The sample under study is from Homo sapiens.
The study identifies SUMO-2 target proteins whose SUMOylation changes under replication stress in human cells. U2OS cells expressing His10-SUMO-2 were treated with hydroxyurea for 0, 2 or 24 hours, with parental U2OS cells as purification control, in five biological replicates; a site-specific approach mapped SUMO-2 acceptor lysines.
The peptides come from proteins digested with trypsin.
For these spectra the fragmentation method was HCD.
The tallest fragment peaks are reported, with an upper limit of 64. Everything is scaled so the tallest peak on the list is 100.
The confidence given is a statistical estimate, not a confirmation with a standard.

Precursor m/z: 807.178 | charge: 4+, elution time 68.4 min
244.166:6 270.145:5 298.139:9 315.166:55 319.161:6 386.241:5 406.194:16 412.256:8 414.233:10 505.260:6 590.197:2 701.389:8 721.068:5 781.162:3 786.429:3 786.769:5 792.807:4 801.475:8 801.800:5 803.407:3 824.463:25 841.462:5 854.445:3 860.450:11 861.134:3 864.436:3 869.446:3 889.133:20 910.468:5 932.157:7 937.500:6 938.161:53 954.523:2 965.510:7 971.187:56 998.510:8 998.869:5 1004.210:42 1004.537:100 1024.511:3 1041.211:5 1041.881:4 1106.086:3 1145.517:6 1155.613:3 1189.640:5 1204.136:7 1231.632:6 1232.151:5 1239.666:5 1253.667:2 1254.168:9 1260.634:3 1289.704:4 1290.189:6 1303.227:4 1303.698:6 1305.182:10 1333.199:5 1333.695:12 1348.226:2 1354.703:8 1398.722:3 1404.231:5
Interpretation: SQVVFSAEELIYPDRRLETKYPVVSDGK [probable]
Modified residues: none
Theoretical neutral mass: 3224.6717 Da
Share of listed intensity explained: 68%
From protein: Procollagen-lysine,2-oxoglutarate 5-dioxygenase 1 (PLOD1, Q02809)
Position in protein: 122-149
Taxon: Homo sapiens
Neutral mass: 3224.683 Da
Stretches of unproven order: S1-Q2, E9-D14, R15-K20, P22-V23, D26-K28
Assignments:
298.139 → b3-NH3
315.166 → b3
319.161 → y3
386.241 → a4
406.194 → y4
414.233 → b4
505.260 → y5
701.389 → y7
824.463 → y14++
864.436 → y8
889.133 → y23+++
938.161 → y24+++
971.187 → y25+++
1004.210 → y26+++
1004.537 → y26+++ 13C
1189.640 → y20++
1254.168 → y21++
1289.704 → y22++
1333.199 → y23++
1333.695 → y23++ 13C